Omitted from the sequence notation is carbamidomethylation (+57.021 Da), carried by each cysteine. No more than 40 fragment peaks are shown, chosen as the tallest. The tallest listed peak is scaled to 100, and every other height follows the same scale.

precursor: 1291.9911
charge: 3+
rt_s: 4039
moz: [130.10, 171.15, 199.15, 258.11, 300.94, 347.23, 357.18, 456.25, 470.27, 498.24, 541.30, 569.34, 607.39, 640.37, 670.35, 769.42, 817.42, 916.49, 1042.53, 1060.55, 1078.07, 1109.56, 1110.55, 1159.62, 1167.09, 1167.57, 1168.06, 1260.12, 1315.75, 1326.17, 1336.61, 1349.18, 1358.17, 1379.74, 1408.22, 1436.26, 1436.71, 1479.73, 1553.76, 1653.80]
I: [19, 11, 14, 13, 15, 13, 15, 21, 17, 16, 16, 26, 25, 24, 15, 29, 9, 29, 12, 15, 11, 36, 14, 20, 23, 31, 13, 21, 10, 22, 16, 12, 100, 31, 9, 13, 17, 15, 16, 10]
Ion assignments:
  347.23 y3 +TVK
  607.39 y5 +FL
  1379.74 y12
  1109.56 y19 2+
  1260.12 y21 2+ +WN[Deamidated]
  1358.17 y23 2+ +PV
  1479.73 y26 2+ +SGV
  199.15 b2 +VV
  456.25 b4 +EQ
  569.34 b5 +L
  640.37 b6 +A
  769.42 b7 +E
  916.49 b8 +F
  1060.55 b10 +SG
  1159.62 b11 +V
  1315.75 y12-CH4SO
  1326.17 y23-CH4SO 2+
  1349.18 y23-H2O 2+
  1042.53 b10-H2O
  171.15 a2
  258.11 internal EQ
  357.18 internal VEQ
  470.27 internal VEQL
  498.24 internal PVWN[Deamidated]
Top candidate: VVEQLAEFSGVPVWN[Deamidated]GLTDEWHPTQM[Oxidation]IADFLTVK (85%)
Modified residues: deamidation on N15 and oxidation on M26 | Precursor mass error: +14.0 ppm | Explained intensity: 69% | Cleavages seen: 13 of 33 | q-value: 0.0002 | Source protein: Ornithine carbamoyltransferase (argF, A0AAW9K323) | Location: 115-148 | Residues whose order the peaks leave open: E3-Q4, S9-G10, P12-V13, W14-N15, G16-H22, P23-D29, F30-L31, T32-K34

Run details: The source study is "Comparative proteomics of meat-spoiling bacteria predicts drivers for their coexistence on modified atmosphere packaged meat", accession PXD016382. Sample details: material: bacterial cells; medium: meat simulation medium; time: exponential growth phase. Enzymatic digestion was performed using trypsin. Instrument used: Q Exactive HF-X. Fragmentation used: HCD.